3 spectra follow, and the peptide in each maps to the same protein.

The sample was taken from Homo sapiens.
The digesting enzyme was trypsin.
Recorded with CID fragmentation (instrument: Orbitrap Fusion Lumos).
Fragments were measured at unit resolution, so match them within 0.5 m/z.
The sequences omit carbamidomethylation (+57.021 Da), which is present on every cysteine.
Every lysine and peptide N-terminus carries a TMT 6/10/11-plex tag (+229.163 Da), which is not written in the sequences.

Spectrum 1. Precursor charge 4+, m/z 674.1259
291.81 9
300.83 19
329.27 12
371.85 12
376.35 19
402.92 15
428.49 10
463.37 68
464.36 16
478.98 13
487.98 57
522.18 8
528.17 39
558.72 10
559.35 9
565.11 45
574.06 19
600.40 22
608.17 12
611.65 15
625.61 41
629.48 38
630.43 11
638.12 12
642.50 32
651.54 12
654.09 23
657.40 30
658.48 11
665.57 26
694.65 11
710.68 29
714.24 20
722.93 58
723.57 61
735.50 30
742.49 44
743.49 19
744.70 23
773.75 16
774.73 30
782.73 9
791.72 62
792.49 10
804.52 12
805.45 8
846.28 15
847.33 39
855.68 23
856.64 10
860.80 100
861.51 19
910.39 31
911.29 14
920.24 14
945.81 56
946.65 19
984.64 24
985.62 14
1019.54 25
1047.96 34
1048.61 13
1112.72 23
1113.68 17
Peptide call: AAVSALLEQHGLQGDVAFGHSK, 99%
Fragment matches: 300.83 (y(3)^2+), 329.27 (y(4)^2+), 376.35 (y(1)), 402.92 (y(5)^2+), 463.37 (y(2)), 464.36 (y(2) 13C), 487.98 (y(7)^2+), 528.17 (y(13)^3+), 574.06 (y(9)^2+), 600.40 (y(3)), 625.61 (b(10)^2+), 629.48 (b(5)), 630.43 (b(5) 13C), 638.12 (y(10)^2+), 654.09 (b(11)^2+), 657.40 (y(4)), 658.48 (y(4) 13C), 694.65 (y(11)^2+), 710.68 (b(12)^2+), 722.93 (y(12)^2+), 742.49 (b(6)), 743.49 (b(6) 13C), 774.73 (b(13)^2+), 791.72 (y(13)^2+), 804.52 (y(5)), 855.68 (y(14)^2+ or b(7)), 860.80 (b(15)^2+), 910.39 (b(16)^2+), 920.24 (y(15)^2+), 945.81 (b(17)^2+), 984.64 (b(8)), 985.62 (b(8) 13C), 1047.96 (b(19)^2+), 1112.72 (b(9)), 1113.68 (b(9) 13C)

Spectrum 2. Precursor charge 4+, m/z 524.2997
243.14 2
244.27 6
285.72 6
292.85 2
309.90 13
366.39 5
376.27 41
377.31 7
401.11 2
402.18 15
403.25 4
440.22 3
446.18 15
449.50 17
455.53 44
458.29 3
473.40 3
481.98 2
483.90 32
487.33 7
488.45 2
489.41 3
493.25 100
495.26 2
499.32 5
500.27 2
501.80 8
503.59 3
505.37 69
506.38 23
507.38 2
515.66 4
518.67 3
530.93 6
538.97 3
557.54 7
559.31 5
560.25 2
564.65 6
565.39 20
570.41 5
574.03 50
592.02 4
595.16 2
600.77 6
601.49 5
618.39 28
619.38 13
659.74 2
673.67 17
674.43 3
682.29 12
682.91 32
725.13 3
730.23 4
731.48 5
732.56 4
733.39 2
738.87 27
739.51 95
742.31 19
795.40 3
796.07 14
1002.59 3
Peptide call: GDPIGGHIHSYLLEK, 99%
Fragment matches: 309.90 (y(3)^2+), 376.27 (y(1)), 377.31 (y(1) 13C), 402.18 (b(2)), 403.25 (b(2) 13C), 449.50 (b(11)-H2O^3+), 455.53 (b(11)^3+), 487.33 (y(2)-H2O), 488.45 (y(2)-H2O 13C), 493.25 (b(12)^3+), 499.32 (b(3)), 500.27 (b(3) 13C), 505.37 (y(2)), 506.38 (y(2) 13C), 557.54 (b(9)^2+), 565.39 (y(13)^3+), 574.03 (b(14)^3+), 600.77 (b(10)^2+), 618.39 (y(3)), 619.38 (y(3) 13C), 673.67 (b(11)-H2O^2+), 682.29 (b(11)^2+), 731.48 (y(4)), 738.87 (b(12)^2+), 742.31 (y(11)^2+), 795.40 (b(13)^2+)

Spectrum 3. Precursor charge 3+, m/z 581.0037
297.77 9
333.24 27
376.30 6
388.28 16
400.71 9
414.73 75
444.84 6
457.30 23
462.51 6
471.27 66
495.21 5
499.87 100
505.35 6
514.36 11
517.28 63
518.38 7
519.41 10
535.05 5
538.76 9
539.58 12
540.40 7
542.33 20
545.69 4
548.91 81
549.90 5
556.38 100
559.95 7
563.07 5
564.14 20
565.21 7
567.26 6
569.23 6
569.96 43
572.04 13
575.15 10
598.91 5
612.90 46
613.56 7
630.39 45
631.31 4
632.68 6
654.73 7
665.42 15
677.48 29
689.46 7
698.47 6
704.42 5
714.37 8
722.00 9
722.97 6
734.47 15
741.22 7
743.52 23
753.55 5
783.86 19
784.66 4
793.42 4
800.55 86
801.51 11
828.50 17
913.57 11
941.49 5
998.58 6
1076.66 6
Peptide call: HQVAYLGLLENVR, 99%
Fragment matches: 297.77 (b(3)^2+), 333.24 (b(4)^2+), 388.28 (y(3)), 400.71 (y(7)^2+), 414.73 (b(5)^2+), 457.30 (y(8)^2+), 471.27 (b(6)^2+), 495.21 (b(2)), 499.87 (b(7)^2+), 517.28 (y(4)), 518.38 (y(4) 13C), 538.76 (y(9)^2+), 556.38 (b(8)^2+), 575.15 (precursor-H2O^3+), 612.90 (b(9)^2+), 630.39 (y(5)), 631.31 (y(5) 13C), 665.42 (b(4)), 677.48 (b(10)^2+), 734.47 (b(11)^2+), 743.52 (y(6)), 783.86 (b(12)^2+), 800.55 (y(7)), 801.51 (y(7) 13C), 828.50 (b(5)), 913.57 (y(8)), 941.49 (b(6)), 998.58 (b(7)), 1076.66 (y(9))

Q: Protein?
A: Unconventional myosin-Ig (MYO1G, B0I1T2).

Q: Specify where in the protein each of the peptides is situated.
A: GDPIGGHIHSYLLEK (174-188), HQVAYLGLLENVR (620-632), AAVSALLEQHGLQGDVAFGHSK (669-690).

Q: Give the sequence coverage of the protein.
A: Covered: 50 of 1018 residues = 5%.